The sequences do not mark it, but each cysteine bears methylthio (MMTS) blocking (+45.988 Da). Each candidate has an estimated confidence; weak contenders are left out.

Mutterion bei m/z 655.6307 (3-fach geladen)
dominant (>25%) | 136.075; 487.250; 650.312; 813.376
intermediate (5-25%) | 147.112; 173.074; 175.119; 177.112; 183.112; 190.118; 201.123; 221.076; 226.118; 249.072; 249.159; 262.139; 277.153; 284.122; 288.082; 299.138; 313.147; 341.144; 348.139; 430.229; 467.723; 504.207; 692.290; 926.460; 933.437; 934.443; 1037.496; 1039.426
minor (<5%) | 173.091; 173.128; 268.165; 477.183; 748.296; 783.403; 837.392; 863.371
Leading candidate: VCVLDDGYQIYYGPADK
Confidence: 99%
Error: +0.3 ppm
Matched intensity: 76%
Cleavages seen: 10 of 16
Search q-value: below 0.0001
From protein: Pleiotropic ABC efflux transporter of multiple drugs (PDR5, P33302)
Protein positions: 380-396
Organism: Saccharomyces cerevisiae
Neutral mass: 1963.870 Da
Residues the ladder does not order: V1-C2, L4-G7, Y8-Q9, P14-A15
Identified fragments: {"y_1+": 147.11, "y_2+": 262.14, "y_4+": 430.23, "y_5+": 487.25, "y_6+": 650.31, "y_7+": 813.38, "y_8+": 926.46, "b_2+": 249.07, "b_3+": 348.14, "b_7+": 748.30, "b_9+": 1039.43, "y_9-NH3+": 1037.50, "a_2+": 221.08, "internal-GPA": 226.12, "internal-IY-CO": 249.16, "internal-IY": 277.15, "internal-PAD": 284.12, "internal-DDG": 288.08, "internal-GPAD": 341.14, "internal-CVLD": 477.18, "Y immonium": 136.08}

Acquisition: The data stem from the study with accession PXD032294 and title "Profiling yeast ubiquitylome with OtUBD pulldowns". Sampled organism(s): Saccharomyces cerevisiae. Enzyme: trypsin. The data come from Q Exactive.